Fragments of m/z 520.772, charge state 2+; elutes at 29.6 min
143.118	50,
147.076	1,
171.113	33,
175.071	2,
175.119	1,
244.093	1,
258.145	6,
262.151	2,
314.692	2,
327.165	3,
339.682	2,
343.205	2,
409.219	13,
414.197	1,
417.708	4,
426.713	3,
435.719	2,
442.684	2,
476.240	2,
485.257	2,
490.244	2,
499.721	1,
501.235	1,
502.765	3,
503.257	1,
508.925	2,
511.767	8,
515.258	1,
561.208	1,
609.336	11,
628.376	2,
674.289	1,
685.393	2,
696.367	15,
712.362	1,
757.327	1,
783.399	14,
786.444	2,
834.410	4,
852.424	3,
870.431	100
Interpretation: AVSSSSIFSR
Probability correct: 99%
Elemental formula: C44H73N13O16
Theoretical neutral mass: 1039.5298 Da
Share of listed intensity explained: 88%
Observed mass: 1039.529 Da
Peak labels:
143.118	50 a(2),
147.076	1 internal SS-28,
171.113	33 b(2),
175.071	2 internal SS,
175.119	1 y(1),
244.093	1 ?,
258.145	6 b(3),
262.151	2 y(2),
314.692	2 ?,
327.165	3 b(4)-18,
339.682	2 y(6)-18^2,
343.205	2 ?,
409.219	13 y(3),
414.197	1 b(5)-18,
417.708	4 ?,
426.713	3 y(8)-18^2,
435.719	2 y(8)^2,
442.684	2 ?,
476.240	2 ?,
485.257	2 y(9)^2,
490.244	2 ?,
499.721	1 ?,
501.235	1 b(6)-18,
502.765	3 ?,
503.257	1 ?,
508.925	2 ?,
511.767	8 precursor-18^2,
515.258	1 ?,
561.208	1 ?,
609.336	11 y(5),
628.376	2 ?,
674.289	1 ?,
685.393	2 ?,
696.367	15 y(6),
712.362	1 ?,
757.327	1 ?,
783.399	14 y(7),
786.444	2 ?,
834.410	4 ?,
852.424	3 y(8)-18,
870.431	100 y(8)

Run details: Sample conditions: run type: standard. Peptide fragmentation: HCD. Sample: chemically synthesised peptides.